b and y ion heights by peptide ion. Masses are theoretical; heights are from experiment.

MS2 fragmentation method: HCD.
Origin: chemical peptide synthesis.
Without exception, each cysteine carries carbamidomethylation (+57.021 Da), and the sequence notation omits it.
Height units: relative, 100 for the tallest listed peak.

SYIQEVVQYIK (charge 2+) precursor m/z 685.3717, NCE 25
[147.113, 29] <y1>
[251.103, 100] <b2>
[260.197, 21] <y2>
[364.187, 35] <b3>
[423.260, 32] <y3>
[492.245, 11] <b4>
[503.782, 17] <y8²⁺>
[551.319, 33] <y4>
[560.324, 53] <y9²⁺>
[621.288, 19] <b5>
[641.856, 1] <y10²⁺>
[650.387, 49] <y5>
[720.356, 17] <b6>
[749.456, 42] <y6>
[819.425, 10] <b7>
[878.498, 77] <y7>
[947.483, 4] <b8>
[1006.557, 85] <y8>
[1110.547, 10] <b9>
[1119.641, 33] <y9>
[1223.631, 4] <b10>

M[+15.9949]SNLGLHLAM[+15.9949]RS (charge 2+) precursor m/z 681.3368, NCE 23
[235.075, 29] <b2>
[262.151, 14] <y2>
[349.118, 43] <b3>
[409.186, 29] <y3>
[462.202, 57] <b4>
[480.223, 71] <y4>
[564.303, 43] <y10²⁺>
[593.308, 57] <y5>
[607.819, 14] <y11²⁺>
[628.816, 71] <b11²⁺>
[632.307, 29] <b6>
[730.366, 100] <y6>
[769.366, 43] <b7>
[843.451, 14] <y7>
[882.450, 43] <b8>
[900.472, 86] <y8>
[1013.556, 29] <y9>

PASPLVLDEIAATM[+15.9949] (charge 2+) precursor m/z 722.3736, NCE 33
[166.053, 84] <y1>
[169.097, 13] <b2>
[256.129, 30] <b3>
[267.101, 100] <y2>
[338.138, 25] <y3>
[353.182, 3] <b4>
[409.175, 15] <y4>
[466.266, 23] <b5>
[522.259, 4] <y5>
[565.334, 32] <b6>
[678.419, 13] <b7>
[793.445, 10] <b8>
[879.413, 2] <y8>
[922.488, 26] <b9>
[1035.572, 7] <b10>
[1106.609, 5] <b11>
[1177.646, 1] <b12>

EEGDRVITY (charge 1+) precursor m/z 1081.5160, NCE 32
[283.129, 7] <y2>
[587.242, 58] <b5>
[651.382, 100] <y5>
[686.310, 12] <b6>
[799.394, 17] <b7>
[823.431, 78] <y7>
[900.442, 37] <b8>
[952.473, 48] <y8>

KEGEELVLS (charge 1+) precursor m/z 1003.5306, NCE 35
[219.134, 4] <y2>
[258.145, 26] <b2>
[315.166, 9] <b3>
[318.202, 1] <y3>
[444.209, 30] <b4>
[573.251, 53] <b5>
[686.336, 100] <b6>
[785.404, 99] <b7>
[898.488, 37] <b8>

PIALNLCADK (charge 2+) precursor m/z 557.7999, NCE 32
[147.113, 4] <y1>
[211.144, 32] <b2>
[262.140, 5] <y2>
[282.181, 22] <b3>
[333.177, 6] <y3>
[395.265, 2] <b4>
[493.208, 15] <y4>
[509.308, 2] <b5>
[606.292, 9] <y5>
[622.392, 1] <b6>
[720.334, 22] <y6>
[833.419, 23] <y7>
[904.456, 100] <y8>
[1017.540, 23] <y9>

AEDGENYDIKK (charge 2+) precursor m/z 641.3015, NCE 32
[147.113, 24] <y1>
[201.087, 75] <b2>
[275.208, 34] <y2>
[316.114, 20] <b3>
[373.135, 5] <b4>
[388.292, 28] <y3>
[390.716, 3] <y6²⁺>
[455.237, 2] <y7²⁺>
[483.748, 17] <y8²⁺>
[502.178, 3] <b5>
[503.319, 22] <y4>
[541.262, 33] <y9²⁺>
[605.783, 12] <y10²⁺>
[616.221, 2] <b6>
[666.382, 19] <y5>
[779.284, 4] <b7>
[780.425, 40] <y6>
[894.311, 5] <b8>
[909.468, 13] <y7>
[966.489, 49] <y8>
[1007.395, 1] <b9>
[1081.516, 100] <y9>
[1210.559, 4] <y10>

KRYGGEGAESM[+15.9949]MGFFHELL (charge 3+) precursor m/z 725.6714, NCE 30
[132.102, 71] <y1>
[245.186, 39] <y2>
[346.180, 16] <b6²⁺>
[374.690, 20] <b7²⁺>
[410.209, 70] <b8²⁺>
[474.730, 93] <b9²⁺>
[511.287, 64] <y4>
[518.246, 68] <b10²⁺>
[591.764, 71] <b11²⁺>
[657.284, 39] <b12²⁺>
[658.356, 21] <y5>
[685.795, 36] <b13²⁺>
[691.352, 29] <b6>
[748.374, 29] <b7>
[759.329, 43] <b14²⁺>
[819.411, 87] <b8>
[832.863, 57] <b15²⁺>
[862.446, 100] <y7>
[901.393, 45] <b16²⁺>
[948.453, 98] <b9>
[965.914, 41] <b17²⁺>
[993.486, 82] <y8>
[1035.485, 21] <b10>

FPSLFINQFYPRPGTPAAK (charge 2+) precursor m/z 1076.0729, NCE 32
[147.113, 5] <y1>
[218.150, 6] <y2>
[245.128, 21] <b2>
[289.187, 2] <y3>
[332.160, 33] <b3>
[386.240, 27] <y4>
[445.245, 56] <b4>
[487.287, 2] <y5>
[529.293, 1] <y10²⁺>
[592.313, 27] <b5>
[641.362, 21] <y7>
[666.857, 2] <y12²⁺>
[705.397, 14] <b6>
[723.878, 9] <y13²⁺>
[780.420, 9] <y14²⁺>
[797.463, 7] <y8>
[819.440, 7] <b7>
[853.954, 11] <y15²⁺>
[883.457, 2] <b15²⁺>
[894.516, 100] <y9>
[910.496, 9] <y16²⁺>
[947.499, 10] <b8>
[954.012, 6] <y17²⁺>
[967.502, 2] <b17²⁺>
[1002.539, 20] <y18²⁺>
[1003.020, 22] <b18²⁺>
[1057.579, 51] <y10>
[1094.567, 4] <b9>
[1204.647, 47] <y11>
[1257.630, 2] <b10>
[1332.706, 25] <y12>
[1446.749, 69] <y13>
[1510.784, 5] <b12>
[1559.833, 40] <y14>
[1706.901, 28] <y15>
[1765.906, 4] <b15>
[1819.985, 5] <y16>
[1907.017, 10] <y17>

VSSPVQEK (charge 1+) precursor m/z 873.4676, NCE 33
[147.113, 3] <y1>
[274.140, 6] <b3>
[276.155, 5] <y2>
[371.193, 12] <b4>
[404.214, 37] <y3>
[470.261, 9] <b5>
[503.282, 6] <y4>
[598.320, 6] <b6>
[600.335, 100] <y5>
[687.367, 36] <y6>
[727.362, 8] <b7>
[774.399, 12] <y7>

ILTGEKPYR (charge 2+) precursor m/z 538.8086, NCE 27
[175.119, 8] <y1>
[227.175, 33] <b2>
[328.223, 5] <b3>
[375.201, 8] <y6²⁺>
[425.725, 97] <y7²⁺>
[435.235, 15] <y3>
[482.267, 54] <y8²⁺>
[514.287, 3] <b5>
[563.330, 10] <y4>
[692.373, 5] <y5>
[749.394, 26] <y6>
[850.442, 100] <y7>
[963.526, 8] <y8>

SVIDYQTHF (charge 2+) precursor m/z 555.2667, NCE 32
[166.086, 22] <y1>
[187.108, 78] <b2>
[300.192, 5] <b3>
[303.145, 71] <y2>
[348.161, 3] <y5²⁺>
[404.193, 38] <y3>
[415.219, 3] <b4>
[462.217, 4] <y7²⁺>
[532.251, 13] <y4>
[695.315, 63] <y5>
[810.342, 100] <y6>
[923.426, 98] <y7>

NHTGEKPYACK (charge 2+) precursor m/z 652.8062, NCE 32
[147.113, 33] <y1>
[252.109, 100] <b2>
[307.143, 35] <y2>
[353.157, 14] <b3>
[378.181, 14] <y3>
[527.255, 4] <y9²⁺>
[539.221, 9] <b5>
[595.785, 17] <y10²⁺>
[638.297, 49] <y5>
[667.316, 6] <b6>
[766.392, 13] <y6>
[895.434, 5] <y7>
[927.432, 3] <b8>
[952.456, 36] <y8>
[998.469, 8] <b9>
[1053.503, 60] <y9>